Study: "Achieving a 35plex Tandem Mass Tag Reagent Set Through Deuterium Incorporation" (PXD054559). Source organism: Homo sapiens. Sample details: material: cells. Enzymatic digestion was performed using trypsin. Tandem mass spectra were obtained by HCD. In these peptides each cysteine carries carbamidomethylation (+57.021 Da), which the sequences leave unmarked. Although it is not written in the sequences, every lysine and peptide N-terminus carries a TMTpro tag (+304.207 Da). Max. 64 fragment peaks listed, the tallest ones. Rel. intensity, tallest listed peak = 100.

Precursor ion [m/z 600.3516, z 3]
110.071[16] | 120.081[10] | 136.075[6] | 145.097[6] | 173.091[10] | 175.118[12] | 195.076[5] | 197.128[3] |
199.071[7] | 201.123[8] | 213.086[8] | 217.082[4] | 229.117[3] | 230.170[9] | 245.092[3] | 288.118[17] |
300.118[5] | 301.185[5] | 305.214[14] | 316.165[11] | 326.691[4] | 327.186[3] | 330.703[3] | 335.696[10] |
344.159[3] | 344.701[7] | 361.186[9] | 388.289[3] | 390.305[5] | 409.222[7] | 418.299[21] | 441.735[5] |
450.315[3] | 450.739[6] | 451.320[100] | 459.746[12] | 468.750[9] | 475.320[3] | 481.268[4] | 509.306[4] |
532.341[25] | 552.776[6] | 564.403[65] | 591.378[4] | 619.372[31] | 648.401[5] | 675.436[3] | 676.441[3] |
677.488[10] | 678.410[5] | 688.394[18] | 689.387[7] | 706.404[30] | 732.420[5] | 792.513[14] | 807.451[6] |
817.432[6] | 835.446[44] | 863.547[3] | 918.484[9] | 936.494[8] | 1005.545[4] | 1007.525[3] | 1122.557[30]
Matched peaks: 451.320 [y1 +K]; 564.403 [y2 +L]; 677.488 [y3 +L]; 792.513 [y4 +D]; 863.547 [y5 +A]; 418.299 [b1 +L]; 532.341 [b2 +N]; 619.372 [b3 +S]; 706.404 [b4 +S]; 835.446 [b5 +E]; 936.494 [b6 +T]; 1007.525 [b7 +A]; 1122.557 [b8 +D]; 688.394 [b4-H2O]; 817.432 [b5-H2O]; 918.484 [b6-H2O]; 390.305 [a1]; 591.378 [a3]; 678.410 [a4]; 807.451 [a5]; 145.097 [int. TA-CO]; 173.091 [int. TA]; 199.071 [int. SE-H2O]; 201.123 [int. DL-CO]; 217.082 [int. SE]; 229.117 [int. DL]; 288.118 [int. TAD]; 305.214 [intact tag]
Leading candidate: LNSSETADLLK, very high
Mods: only the fixed ones; Molecular formula: C66[13C]14H137N15[15N]4O26; Calculated mass: 1798.0333 Da; Precursor error: -0.2 ppm; Species: Homo sapiens; Order taken from the database: none